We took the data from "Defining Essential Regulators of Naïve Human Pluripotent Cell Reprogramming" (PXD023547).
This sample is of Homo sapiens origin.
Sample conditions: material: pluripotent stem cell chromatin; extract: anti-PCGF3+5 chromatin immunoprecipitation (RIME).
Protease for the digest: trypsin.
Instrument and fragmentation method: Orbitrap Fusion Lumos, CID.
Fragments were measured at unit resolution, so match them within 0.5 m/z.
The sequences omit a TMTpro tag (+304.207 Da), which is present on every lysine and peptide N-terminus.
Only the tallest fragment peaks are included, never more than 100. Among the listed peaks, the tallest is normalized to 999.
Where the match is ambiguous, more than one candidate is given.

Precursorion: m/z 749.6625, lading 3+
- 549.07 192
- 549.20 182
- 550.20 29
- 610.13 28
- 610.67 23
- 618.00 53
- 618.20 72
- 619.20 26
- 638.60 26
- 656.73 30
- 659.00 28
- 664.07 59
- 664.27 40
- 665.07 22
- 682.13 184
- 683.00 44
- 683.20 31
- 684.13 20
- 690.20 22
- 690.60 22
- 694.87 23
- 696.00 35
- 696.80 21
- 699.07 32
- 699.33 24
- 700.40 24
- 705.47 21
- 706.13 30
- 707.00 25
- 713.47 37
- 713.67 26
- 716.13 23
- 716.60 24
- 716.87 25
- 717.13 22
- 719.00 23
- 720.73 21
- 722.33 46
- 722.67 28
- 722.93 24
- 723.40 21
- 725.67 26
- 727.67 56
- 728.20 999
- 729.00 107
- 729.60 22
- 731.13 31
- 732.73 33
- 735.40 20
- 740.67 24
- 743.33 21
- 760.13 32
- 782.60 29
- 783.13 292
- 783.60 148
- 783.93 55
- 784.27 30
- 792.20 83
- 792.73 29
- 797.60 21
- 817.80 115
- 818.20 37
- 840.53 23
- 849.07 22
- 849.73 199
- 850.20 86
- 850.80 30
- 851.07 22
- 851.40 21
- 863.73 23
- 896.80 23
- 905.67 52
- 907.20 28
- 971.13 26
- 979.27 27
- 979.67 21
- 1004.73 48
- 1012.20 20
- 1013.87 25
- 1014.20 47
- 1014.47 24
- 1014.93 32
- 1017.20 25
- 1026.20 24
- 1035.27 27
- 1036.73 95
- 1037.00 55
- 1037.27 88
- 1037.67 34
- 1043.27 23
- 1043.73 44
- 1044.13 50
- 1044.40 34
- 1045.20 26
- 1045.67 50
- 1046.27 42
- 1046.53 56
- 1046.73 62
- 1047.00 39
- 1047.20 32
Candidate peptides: {"EDDRSWQGTADGGMM[+15.9949]DR": "60%", "EDDRSWQGTADGGM[+15.9949]MDR": "40%"}
Precursor neutral mass: 2245.966 Da
Annotation (best match): b(2) 549.07, y(6) 682.13, y(6) isotope 683.00, b(11)++ or y(14)-H2O++ 783.13, y(14)++ or a(4) 792.20, y(15)++ 849.73, b(16)++ 1036.73